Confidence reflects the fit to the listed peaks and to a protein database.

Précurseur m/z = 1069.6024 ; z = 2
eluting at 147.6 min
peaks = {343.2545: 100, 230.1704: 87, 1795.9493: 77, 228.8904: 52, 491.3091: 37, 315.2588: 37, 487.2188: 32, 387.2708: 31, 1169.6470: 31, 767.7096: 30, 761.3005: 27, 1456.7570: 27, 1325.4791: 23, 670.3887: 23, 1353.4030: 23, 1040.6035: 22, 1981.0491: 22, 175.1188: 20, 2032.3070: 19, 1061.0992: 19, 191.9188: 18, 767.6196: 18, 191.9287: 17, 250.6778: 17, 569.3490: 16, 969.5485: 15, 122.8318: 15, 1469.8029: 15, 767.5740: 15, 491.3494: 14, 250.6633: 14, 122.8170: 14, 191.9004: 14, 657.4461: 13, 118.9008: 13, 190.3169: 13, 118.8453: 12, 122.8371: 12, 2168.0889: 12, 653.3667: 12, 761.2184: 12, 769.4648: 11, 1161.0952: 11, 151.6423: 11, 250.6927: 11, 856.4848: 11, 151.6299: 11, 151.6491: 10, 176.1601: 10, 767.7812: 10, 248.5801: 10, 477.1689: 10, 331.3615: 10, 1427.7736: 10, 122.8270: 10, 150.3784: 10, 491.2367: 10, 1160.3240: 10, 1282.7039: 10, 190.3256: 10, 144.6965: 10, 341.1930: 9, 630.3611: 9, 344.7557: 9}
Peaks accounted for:
y(1) 175.1188
y(3) 387.2708
y(6) 670.3887
y(7) 769.4648
y(8) 856.4848
y(10) 1040.6035
y(14) 1456.7570
y(17) 1795.9493
b(1) 343.2545
b(3) 569.3490
b(7) 969.5485
b(9) 1169.6470
b(10) 1282.7039
y(6)-17 653.3667
a(1) 315.2588
prec-17^2+ 1061.0992
cleaved tag 230.1704
Ranked matches:
1. (+229.16)-LPEITADEALSVPADVLR (almost certain, 99%)
Elemental formula: C92[13C]4H161N22[15N]O31 | Error: +3.2 ppm | Intensity explained: 43% | Bond coverage: 11 of 17 | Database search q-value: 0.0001 | Protein match: Beta sliding clamp (dnaN, A0A508YNW7) | Protein positions: 125-142 | Taxon: Lacticaseibacillus rhamnosus | Neutral mass: 2137.190 Da | Order taken from the database: P2-E3, T5-D7, P13-D15, V16-L17

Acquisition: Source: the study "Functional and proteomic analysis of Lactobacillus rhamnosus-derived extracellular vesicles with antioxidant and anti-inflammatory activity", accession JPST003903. In terms of species, the sample is from Lacticaseibacillus rhamnosus. Sample conditions: strain: BS-Pro-8 (KCTC 15876BP); material: bacterial vesicles (extracellular vesicles and cell-derived vesicles, pooled); method: TMT 6-plex, nano-LC C18, Orbitrap Exploris 480; tmt channels: extracellular vesicles and cell-derived vesicles. Peptides were generated by digestion with trypsin. For these spectra the fragmentation method was HCD.